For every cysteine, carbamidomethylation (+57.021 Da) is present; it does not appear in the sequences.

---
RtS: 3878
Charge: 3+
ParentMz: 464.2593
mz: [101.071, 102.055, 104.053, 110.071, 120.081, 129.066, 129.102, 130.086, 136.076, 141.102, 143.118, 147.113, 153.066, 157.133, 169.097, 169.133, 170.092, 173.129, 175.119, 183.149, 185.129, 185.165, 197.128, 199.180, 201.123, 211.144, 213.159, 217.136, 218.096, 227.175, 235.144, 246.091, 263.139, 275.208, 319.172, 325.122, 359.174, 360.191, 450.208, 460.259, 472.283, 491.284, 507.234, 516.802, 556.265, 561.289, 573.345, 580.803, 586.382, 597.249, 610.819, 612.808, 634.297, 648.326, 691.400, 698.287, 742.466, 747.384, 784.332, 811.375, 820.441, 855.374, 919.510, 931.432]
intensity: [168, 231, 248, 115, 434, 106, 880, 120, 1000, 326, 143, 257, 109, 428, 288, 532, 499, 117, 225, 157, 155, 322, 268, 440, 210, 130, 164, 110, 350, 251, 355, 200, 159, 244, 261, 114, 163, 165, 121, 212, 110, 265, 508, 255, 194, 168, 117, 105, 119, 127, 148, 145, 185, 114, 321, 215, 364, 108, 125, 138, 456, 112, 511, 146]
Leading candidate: NMLIVESLTDKK
Certainty: 99%
PTMs: none
Chemical formula: C60H107N15O20S
Precursor mass error: +1.7 ppm
Backbone bonds with an ion: 8 of 11
Neutral mass: 1389.756 Da
Stretches of unproven order: N1-M2, S7-L8, T9-D10
Matched peaks: 129.102: y1-H2O, 919.510: y8, 820.441: y7, 218.096: a2, 691.400: y6, 491.284: y4, 147.113: y1, 516.802: y9^2, 104.053: Imm-M, 275.208: y2, 102.055: Imm-E, 460.259: y8^2, 246.091: b2, 359.174: b3, 130.086: y1-NH3, 573.345: y10^2

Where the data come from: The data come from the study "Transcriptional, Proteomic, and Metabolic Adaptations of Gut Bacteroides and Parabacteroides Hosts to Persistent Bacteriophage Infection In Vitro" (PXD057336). Enzyme used for proteolysis: trypsin. The spectra come from Orbitrap Exploris 480, and fragmentation was by HCD.